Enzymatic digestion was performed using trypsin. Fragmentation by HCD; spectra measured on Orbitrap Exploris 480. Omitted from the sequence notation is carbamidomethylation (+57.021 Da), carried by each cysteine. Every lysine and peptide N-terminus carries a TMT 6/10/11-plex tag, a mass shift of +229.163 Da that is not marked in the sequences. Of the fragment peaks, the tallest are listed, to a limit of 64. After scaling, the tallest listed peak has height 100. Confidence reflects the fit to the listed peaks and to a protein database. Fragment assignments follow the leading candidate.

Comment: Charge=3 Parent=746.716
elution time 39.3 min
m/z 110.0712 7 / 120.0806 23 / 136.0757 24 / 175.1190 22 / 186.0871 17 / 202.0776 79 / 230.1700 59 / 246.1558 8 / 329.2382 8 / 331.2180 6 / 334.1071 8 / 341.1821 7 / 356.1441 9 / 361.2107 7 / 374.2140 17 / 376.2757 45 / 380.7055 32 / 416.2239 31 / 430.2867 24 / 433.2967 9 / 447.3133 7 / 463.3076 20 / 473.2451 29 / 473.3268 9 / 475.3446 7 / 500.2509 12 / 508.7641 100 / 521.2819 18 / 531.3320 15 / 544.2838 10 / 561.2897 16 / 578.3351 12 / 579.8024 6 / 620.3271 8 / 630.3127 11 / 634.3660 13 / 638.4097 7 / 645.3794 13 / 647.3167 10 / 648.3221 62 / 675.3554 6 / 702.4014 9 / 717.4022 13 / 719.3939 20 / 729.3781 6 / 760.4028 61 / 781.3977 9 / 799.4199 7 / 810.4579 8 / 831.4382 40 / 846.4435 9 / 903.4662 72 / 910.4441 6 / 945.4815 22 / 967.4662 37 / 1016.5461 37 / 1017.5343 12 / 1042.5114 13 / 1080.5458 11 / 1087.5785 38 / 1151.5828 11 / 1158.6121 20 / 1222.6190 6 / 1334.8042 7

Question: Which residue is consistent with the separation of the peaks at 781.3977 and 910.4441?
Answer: The spacing comes out at 129.0464. That corresponds to glutamate (E), residue mass 129.0426.

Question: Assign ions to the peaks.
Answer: y1+ 175.1190; y2+ 246.1558; y4+ 374.2140; y5+ 521.2819; y6+ 634.3660; y7+ 781.3977; y8+ 910.4441; y9+ 967.4662; y10+ 1080.5458; y11+ 1151.5828; y12+ 1222.6190; b1+ 331.2180; b2+ 430.2867; b3+ 531.3320; b4+ 645.3794; b5+ 760.4028; b6+ 831.4382; b7+ 945.4815; y7-CH4SO+ 717.4022; y8-CH4SO+ 846.4435; y9-CH4SO+ 903.4662; y10-CH4SO+ 1016.5461; GEM[+15.9949] internal 334.1071; imm(F) 120.0806; intact tag 230.1700

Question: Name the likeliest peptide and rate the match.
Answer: TVTNDANAAALGEM[+15.9949]LFGAAR
Match probability: 99%

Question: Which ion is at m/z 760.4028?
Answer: m/z 760.4028 is identified as b5+, representing the first 5 residues (TVTND), charge 1+.

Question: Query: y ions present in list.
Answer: y1, y2, y4, y5, y6, y7, y8, y9, y10, y11 and y12.

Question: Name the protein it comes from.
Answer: ROK family protein (EG352_14400, A0AAD0YXT2, Chryseobacterium indologenes), residues 114 to 133; number of other genes with the same peptide: 1.

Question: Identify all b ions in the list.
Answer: b1, b2, b3, b4, b5, b6 and b7.